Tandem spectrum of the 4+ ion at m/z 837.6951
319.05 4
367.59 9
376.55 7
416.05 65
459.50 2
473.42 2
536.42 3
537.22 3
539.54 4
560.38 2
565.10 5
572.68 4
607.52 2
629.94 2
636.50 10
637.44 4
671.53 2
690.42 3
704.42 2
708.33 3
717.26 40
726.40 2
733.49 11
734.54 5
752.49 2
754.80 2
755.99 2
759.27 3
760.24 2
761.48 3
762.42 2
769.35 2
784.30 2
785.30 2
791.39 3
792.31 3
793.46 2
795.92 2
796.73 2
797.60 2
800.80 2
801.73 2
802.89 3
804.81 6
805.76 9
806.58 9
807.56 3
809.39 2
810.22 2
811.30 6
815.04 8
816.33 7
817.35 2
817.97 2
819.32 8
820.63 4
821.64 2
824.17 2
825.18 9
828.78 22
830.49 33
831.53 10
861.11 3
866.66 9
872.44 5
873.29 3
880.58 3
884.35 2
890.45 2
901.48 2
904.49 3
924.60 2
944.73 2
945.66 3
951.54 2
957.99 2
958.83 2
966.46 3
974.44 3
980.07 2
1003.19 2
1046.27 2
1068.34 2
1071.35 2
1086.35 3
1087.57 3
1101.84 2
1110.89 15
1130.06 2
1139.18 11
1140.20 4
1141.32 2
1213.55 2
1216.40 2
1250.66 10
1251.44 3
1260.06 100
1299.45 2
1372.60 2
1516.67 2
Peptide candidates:
* HTEAPLLVVDK[+229.1629]PVMEDSEGPGSPPPYK[+229.1629] (0.99)
PTMs: a TMT 6/10/11-plex tag on K11 and a TMT 6/10/11-plex tag on K27
Molecular formula: C145[13C]8H241N33[15N]2O46S
Theoretical neutral mass: 3346.7525 Da
Cleavages seen: 10 of 26
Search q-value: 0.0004
Protein: Inactive tyrosine-protein kinase 7 (Ptk7, Q8BKG3)
Location: 666-692
Observed mass: 3346.751 Da
Assigned peaks: 367.59 y(4)^2, 416.05 y(5)^2, 539.54 y(2), 636.50 y(3), 637.44 y(3)+i, 717.26 b(11)^2, 733.49 y(4), 734.54 y(4)+i, 815.04 b(13)^2, 830.49 y(5), 831.53 y(5)+i, 866.66 b(23)-18^3, 880.58 b(14)^2, 1110.89 b(18)^2, 1139.18 b(19)^2, 1216.40 b(21)^2, 1250.66 b(22)-18^2, 1260.06 b(22)^2

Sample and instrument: Taxonomy: Mus musculus. The study looks for cell-surface interaction partners of the glycan binding protein galectin-1 in mouse myoblasts, since these interactions influence myogenic differentiation. A proximity labeling (APEX) galectin-1 construct biotinylated nearby proteins, which were enriched on streptavidin and quantified by TMT-multiplexed LC-MS/MS. Recorded for this sample: strain: C2C12; material: myoblast cells; treatment: APEX-galectin-1 proximity labeling; extract: streptavidin enrichment of biotinylated proteins. Proteolysis was carried out with trypsin. These are CID spectra acquired on Orbitrap Fusion. Fragment tolerance: 0.5 m/z.